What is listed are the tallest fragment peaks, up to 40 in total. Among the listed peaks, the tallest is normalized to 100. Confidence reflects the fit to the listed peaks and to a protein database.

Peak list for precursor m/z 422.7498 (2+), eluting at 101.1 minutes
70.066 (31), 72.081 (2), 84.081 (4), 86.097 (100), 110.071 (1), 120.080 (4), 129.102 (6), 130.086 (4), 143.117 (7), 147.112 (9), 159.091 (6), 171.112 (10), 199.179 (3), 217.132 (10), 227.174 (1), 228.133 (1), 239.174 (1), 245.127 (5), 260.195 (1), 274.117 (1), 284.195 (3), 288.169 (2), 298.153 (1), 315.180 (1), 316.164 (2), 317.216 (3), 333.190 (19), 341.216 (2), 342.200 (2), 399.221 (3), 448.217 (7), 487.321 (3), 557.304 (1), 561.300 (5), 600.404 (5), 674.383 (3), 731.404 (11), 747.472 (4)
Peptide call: LGLIDWK
ID confidence: 99%
PTMs: none
Share of listed intensity explained: 73%
Bonds covered: 6 of 6
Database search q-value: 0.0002
Protein match: Periplakin (PPL, A0A671V0I1)
Species: Sparus aurata
Precursor neutral mass: 843.485 Da
Fragment assignments:
mz,ion
84.08,imm(K-NH3)
86.10,imm(L/I)
129.10,y1-H2O
130.09,y1-NH3
143.12,a2
147.11,y1
159.09,imm(W)
171.11,b2
199.18,internal-LI-CO
227.17,internal-LI
284.20,b3
315.18,y2-H2O
316.16,y2-NH3
333.19,y2
342.20,internal-LID
399.22,internal-GLID
448.22,y3
561.30,y4
674.38,y5
731.40,y6

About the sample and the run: The specimen is from Sparus aurata. Gilthead seabream were exposed to mild and more intense levels of different stressors (overcrowding, repeated net-handling, hypoxia) in triplicate tanks, with four fish per tank sampled. Skin mucus proteomes were profiled by shotgun proteomics to find minimally invasive stress biomarkers and stress-related pathway changes. Conditions of this sample: material: skin mucus; treatment: hypoxia. Protease: trypsin. Instrument | Q Exactive.